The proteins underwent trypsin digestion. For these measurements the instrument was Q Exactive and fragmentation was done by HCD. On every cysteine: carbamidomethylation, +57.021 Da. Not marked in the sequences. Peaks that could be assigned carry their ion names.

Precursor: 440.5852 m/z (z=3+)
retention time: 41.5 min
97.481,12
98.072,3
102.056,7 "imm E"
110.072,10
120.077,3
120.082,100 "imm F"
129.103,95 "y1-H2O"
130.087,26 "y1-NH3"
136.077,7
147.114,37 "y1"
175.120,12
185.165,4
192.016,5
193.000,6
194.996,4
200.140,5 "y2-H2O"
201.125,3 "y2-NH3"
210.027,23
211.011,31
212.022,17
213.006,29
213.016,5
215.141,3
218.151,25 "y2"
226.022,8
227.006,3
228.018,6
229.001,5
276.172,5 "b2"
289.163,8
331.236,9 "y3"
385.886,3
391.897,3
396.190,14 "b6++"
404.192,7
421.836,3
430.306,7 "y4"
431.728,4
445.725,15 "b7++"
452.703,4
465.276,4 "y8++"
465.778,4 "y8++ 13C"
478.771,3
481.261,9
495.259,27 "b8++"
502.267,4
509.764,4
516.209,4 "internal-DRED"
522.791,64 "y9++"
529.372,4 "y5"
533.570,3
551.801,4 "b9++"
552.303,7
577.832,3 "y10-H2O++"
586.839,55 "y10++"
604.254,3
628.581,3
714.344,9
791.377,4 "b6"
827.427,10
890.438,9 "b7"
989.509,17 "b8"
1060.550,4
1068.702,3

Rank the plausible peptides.
FKDREDVVIAK
Confidence in the match: almost certain, 99%
Close rivals: none

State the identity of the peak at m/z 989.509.
At m/z 989.509 the ion is b8, which denotes the first 8 residues (FKDREDVV), charge 1+.

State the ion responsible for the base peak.
That's imm F at m/z 120.082, in other words the immonium ion of phenylalanine.

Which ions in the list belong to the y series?
y1, y2, y3, y4, y5, y8, y9 and y10.